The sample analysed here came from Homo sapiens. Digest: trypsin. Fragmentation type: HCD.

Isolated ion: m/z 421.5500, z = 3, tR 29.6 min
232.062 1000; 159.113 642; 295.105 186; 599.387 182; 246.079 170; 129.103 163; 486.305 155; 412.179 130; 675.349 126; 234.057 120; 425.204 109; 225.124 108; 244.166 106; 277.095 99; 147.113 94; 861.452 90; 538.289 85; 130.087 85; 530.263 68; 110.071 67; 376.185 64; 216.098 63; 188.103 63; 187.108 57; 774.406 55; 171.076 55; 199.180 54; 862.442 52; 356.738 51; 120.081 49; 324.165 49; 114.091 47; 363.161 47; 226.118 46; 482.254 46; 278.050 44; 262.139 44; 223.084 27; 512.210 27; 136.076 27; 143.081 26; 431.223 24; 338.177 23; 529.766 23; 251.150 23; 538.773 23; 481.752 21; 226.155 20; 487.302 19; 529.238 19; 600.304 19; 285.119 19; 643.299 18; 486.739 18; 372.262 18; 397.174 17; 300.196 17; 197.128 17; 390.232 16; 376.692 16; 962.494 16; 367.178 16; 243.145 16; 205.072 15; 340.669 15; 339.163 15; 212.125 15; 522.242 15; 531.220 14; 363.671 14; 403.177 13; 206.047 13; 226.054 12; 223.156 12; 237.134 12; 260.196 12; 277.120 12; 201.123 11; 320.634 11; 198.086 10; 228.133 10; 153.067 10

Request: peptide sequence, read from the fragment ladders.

The 3+ precursor ion, m/z 421.5500, has neutral mass 1261.628 Da.

y ions, from the C-terminus, starting at water plus a proton (19.018):
y1 147.113: +128.095 = K
y2 262.139: +115.026 = D
y3 425.204: +163.065 = Y
y4 538.289: +113.085 = L/I
y5 675.349: +137.060 = H
y6 774.406: +99.057 = V
y7 861.452: +87.046 = S
y8 962.494: +101.042 = T
Beyond the last y ion, up to the whole peptide (MH+): 300.14 = a gap, perhaps H + Y, or N + W

That gives <300.14>TSVHLYDK; these steps do not settle the rest. L stands for leucine or isoleucine, which have the same mass.

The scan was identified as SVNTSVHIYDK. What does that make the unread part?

Gap 300.14 -> SVN (300.143)
Its calculated mass is 1261.630 Da, and the precursor gives 1261.628.

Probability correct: 99%
Ion assignments:
  110.071 immonium H
  129.103 y1-H2O
  130.087 y1-NH3
  136.076 immonium Y
  147.113 y1
  159.113 a2
  187.108 b2
  262.139 y2
  324.165 int. SVH
  338.177 y5²⁺
  425.204 y3
  431.223 y7²⁺
  481.752 y8²⁺
  529.238 int. HIYD
  529.766 y9-H2O²⁺
  530.263 y9-NH3²⁺
  538.289 y4
  538.773 y9²⁺
  675.349 y5
  774.406 y6
  861.452 y7
  962.494 y8